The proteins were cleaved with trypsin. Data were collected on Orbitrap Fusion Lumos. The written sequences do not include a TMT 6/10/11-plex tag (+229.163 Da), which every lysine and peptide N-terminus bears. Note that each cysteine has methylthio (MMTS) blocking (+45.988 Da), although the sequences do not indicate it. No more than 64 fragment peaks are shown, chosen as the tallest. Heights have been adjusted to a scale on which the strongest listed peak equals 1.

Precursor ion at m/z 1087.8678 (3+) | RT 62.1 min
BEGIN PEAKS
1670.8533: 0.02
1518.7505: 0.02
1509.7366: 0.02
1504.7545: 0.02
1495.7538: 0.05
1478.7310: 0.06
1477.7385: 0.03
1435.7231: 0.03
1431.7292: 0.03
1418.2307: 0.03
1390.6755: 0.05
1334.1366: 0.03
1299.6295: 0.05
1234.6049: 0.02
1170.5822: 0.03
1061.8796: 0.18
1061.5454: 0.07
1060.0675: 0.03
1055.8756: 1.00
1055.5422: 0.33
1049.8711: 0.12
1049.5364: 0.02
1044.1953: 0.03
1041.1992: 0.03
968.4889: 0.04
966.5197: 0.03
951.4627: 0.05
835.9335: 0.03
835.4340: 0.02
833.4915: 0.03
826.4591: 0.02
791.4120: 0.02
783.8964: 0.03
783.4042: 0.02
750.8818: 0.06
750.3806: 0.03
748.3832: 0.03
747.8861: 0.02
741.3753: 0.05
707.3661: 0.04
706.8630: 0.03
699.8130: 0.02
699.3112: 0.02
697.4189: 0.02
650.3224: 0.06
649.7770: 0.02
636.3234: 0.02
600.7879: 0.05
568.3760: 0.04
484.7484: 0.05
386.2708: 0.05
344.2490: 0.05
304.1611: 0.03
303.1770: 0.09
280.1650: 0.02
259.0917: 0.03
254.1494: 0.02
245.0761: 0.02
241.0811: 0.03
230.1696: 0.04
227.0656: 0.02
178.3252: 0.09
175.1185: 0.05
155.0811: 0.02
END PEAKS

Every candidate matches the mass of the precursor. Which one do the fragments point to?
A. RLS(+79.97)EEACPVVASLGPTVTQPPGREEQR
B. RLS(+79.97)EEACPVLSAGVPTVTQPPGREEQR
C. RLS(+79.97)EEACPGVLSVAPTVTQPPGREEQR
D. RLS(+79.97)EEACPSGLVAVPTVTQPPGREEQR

C (RLS(+79.97)EEACPGVLSVAPTVTQPPGREEQR). Count of matched b and y ions: 6 for A, 6 for B, 9 for C and 6 for D.

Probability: 99%
Fragment assignments:
y1	175.1185
y2	303.1770
y8	968.4889
y8^2	484.7484
y13^2	747.8861
y14^2	783.4042
b1	386.2708
b9^2	649.7770
b10^2	699.3112
y8-NH3	951.4627
y13-NH3	1477.7385
b3-H3PO4	568.3760
b4-H3PO4	697.4189
b5-H3PO4	826.4591
b9-H3PO4^2	600.7879
b10-H3PO4	1299.6295
b10-H3PO4^2	650.3224
b11-H3PO4^2	706.8630
b12-H3PO4^2	750.3806
b14-H3PO4^2	835.4340
int(PGV)	254.1494
whole tag	230.1696
b10^2 isotope	699.8130
b11-H3PO4^2 isotope	707.3661
y13^2 isotope	748.3832
b14-H3PO4^2 isotope	835.9335
y13-NH3 isotope	1478.7310